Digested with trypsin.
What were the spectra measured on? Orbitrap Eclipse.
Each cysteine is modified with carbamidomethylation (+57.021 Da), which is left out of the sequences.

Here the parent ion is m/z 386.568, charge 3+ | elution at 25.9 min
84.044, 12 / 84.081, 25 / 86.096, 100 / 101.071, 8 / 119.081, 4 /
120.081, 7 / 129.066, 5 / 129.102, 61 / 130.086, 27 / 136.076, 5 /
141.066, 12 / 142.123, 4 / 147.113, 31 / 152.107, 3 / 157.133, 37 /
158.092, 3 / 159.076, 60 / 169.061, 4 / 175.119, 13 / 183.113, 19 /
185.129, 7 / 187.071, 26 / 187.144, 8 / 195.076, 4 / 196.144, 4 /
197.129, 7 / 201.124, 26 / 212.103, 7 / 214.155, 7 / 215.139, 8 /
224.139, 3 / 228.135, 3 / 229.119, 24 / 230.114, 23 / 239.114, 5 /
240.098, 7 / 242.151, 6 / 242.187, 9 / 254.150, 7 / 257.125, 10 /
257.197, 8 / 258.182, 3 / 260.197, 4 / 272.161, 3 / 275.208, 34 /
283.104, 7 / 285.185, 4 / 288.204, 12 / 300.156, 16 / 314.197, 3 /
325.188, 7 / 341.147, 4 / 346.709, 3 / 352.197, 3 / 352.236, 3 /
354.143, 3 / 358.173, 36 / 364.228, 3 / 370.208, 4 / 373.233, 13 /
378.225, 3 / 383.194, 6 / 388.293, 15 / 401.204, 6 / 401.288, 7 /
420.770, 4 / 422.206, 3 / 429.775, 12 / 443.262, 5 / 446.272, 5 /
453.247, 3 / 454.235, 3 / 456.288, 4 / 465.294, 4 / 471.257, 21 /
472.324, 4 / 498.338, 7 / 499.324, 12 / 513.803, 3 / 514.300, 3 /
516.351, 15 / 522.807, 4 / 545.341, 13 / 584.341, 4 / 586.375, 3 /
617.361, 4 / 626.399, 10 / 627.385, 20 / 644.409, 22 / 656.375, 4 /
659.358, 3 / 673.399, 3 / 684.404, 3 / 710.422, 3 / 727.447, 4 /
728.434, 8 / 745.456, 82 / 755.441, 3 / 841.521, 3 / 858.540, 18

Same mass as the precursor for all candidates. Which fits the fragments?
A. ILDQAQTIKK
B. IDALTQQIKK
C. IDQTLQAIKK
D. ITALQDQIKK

B, that is, IDALTQQIKK.

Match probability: 99%
Fragment matches:
84.044,immonium Q-NH3
84.081,immonium K-NH3
86.096,immonium L/I
101.071,immonium Q
129.102,y1-H2O
130.086,y1-NH3
147.113,y1
157.133,int(AL-CO)
159.076,int(DA-CO)
185.129,int(AL)
187.071,int(DA)
187.144,int(LT-CO)
197.129,int(LT-H2O)
201.124,a2
212.103,int(TQ-H2O)
214.155,int(QI-CO)
215.139,int(LT)
229.119,b2
230.114,int(TQ)
242.151,int(QI)
242.187,int(IK)
257.125,int(QQ)
257.197,y2-H2O
258.182,y2-NH3
272.161,a3
275.208,y2
300.156,b3
314.197,y5-NH3^2
358.173,int(TQQ)
364.228,y6-H2O^2
370.208,int(QQI)
373.233,y6^2
388.293,y3
401.204,int(DALT)
420.770,y7-H2O^2
429.775,y7^2
456.288,y8-H2O^2
465.294,y8^2
471.257,int(LTQQ)
498.338,y4-H2O
499.324,y4-NH3
513.803,y9-H2O^2
514.300,y9-H2O^2+i
516.351,y4
522.807,y9^2
627.385,y5-NH3
644.409,y5
727.447,y6-H2O
728.434,y6-NH3
745.456,y6
841.521,y7-NH3
858.540,y7